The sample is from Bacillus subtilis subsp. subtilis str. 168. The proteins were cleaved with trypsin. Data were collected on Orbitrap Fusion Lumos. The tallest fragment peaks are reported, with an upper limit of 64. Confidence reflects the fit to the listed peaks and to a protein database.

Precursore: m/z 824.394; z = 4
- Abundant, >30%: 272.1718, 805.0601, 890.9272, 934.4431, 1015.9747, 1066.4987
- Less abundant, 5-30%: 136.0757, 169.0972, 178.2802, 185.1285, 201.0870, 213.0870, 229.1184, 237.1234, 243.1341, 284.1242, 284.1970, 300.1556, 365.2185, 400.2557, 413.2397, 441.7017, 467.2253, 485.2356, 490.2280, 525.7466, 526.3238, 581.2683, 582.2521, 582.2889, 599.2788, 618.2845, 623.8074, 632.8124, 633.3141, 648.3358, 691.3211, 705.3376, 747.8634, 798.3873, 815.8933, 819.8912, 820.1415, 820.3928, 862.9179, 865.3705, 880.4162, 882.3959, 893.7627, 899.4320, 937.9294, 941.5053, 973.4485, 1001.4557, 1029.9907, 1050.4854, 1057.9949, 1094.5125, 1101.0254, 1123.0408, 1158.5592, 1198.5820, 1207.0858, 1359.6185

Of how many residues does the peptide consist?
30 residues.

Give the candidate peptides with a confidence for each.
EAVNANPDAPALTYSGQTLSYRELDEEANR [confident]

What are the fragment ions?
{"136.0757": "immonium Y", "169.0972": "int(AP)", "185.1285": "int(AL)", "201.0870": "b2", "213.0870": "int(PD)", "229.1184": "int(LD)", "243.1341": "int(EL)", "284.1242": "int(PDA)", "300.1556": "b3", "467.2253": "b5-H2O", "485.2356": "b5", "581.2683": "b6-H2O", "582.2521": "b6-NH3", "599.2788": "b6", "618.2845": "y5", "691.3211": "y11²⁺", "747.8634": "y12²⁺", "798.3873": "y13²⁺", "805.0601": "y21³⁺", "819.8912": "precursor-H2O⁴⁺", "820.1415": "precursor-NH3⁴⁺", "820.3928": "precursor-NH3⁴⁺+i", "865.3705": "b9-NH3", "882.3959": "b9", "890.9272": "y15²⁺", "899.4320": "y24³⁺", "934.4431": "y16²⁺", "1015.9747": "y17²⁺", "1050.4854": "b11", "1057.9949": "y18-NH3²⁺", "1066.4987": "y18²⁺", "1123.0408": "y19²⁺", "1158.5592": "y20²⁺", "1198.5820": "y21-NH3²⁺", "1207.0858": "y21²⁺"}

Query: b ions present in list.
b2, b3, b5, b6, b9 and b11.

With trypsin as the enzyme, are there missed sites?
1 altogether: after R22.

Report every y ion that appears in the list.
y5, y11, y12, y13, y15, y16, y17, y18, y19, y20, y21 and y24.

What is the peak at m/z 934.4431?
The signal at m/z 934.4431 is annotated y16²⁺: the last 16 residues (SGQTLSYRELDEEANR), charge 2+.